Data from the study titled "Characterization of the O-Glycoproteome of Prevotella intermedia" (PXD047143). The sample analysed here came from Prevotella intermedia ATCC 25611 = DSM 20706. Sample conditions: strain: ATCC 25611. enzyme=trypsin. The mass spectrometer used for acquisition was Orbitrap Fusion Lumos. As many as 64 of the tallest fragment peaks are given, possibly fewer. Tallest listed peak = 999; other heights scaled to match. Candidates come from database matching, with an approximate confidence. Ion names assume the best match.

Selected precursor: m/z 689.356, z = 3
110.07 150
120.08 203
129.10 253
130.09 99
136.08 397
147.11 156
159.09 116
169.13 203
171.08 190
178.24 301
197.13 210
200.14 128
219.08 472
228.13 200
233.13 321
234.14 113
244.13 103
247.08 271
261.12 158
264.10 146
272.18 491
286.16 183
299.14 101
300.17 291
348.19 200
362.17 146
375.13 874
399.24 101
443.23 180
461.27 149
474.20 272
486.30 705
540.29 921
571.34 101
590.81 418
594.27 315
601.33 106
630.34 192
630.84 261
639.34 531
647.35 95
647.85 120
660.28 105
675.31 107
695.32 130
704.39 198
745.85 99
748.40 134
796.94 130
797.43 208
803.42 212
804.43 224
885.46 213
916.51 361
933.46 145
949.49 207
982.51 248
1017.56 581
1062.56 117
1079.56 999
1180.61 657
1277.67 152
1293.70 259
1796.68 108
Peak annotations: 147.11 (y1) | 486.30 (y4) | 601.33 (y5) | 748.40 (y6) | 885.46 (y7) | 443.23 (y7^2+) | 982.51 (y8) | 1079.56 (y9) | 540.29 (y9^2+) | 1180.61 (y10) | 590.81 (y10^2+) | 1293.70 (y11) | 647.35 (y11^2+) | 796.94 (y13^2+) | 247.08 (b2) | 375.13 (b3) | 474.20 (b4) | 660.28 (b5) | 129.10 (y1-H2O) | 130.09 (y1-NH3) | 219.08 (a2) | 200.14 (internal QV-CO) | 228.13 (internal QV) | 272.18 (internal WI-CO) | 286.16 (internal VW) | 300.17 (internal WI) | 399.24 (internal VWI) | 594.27 (internal PPHFD) | 110.07 (imm(H)) | 120.08 (imm(F)) | 159.09 (imm(W)) | 647.85 (y11^2+ isotope) | 797.43 (y13^2+ isotope)
Best match: DMQVWIITPPHFDPNKK
Match confidence: 0.99
Mods: none
Formula: C96H144N24O25S
Matched intensity: 61%
Backbone bonds with an ion: 13 of 16
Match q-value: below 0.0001
Measured neutral mass: 2065.046 Da
Residues the ladder does not order: D1-M2, P14-K16
Another precursor seems to contribute: VPYTLDNLLNSK, charge 2, m/z 688.87; its peaks: 197.13 (b2) | 234.14 (y2) | 348.19 (y3) | 461.27 (y4) | 803.42 (y7) | 916.51 (y8) | 1017.56 (y9) | 1277.67 (y11)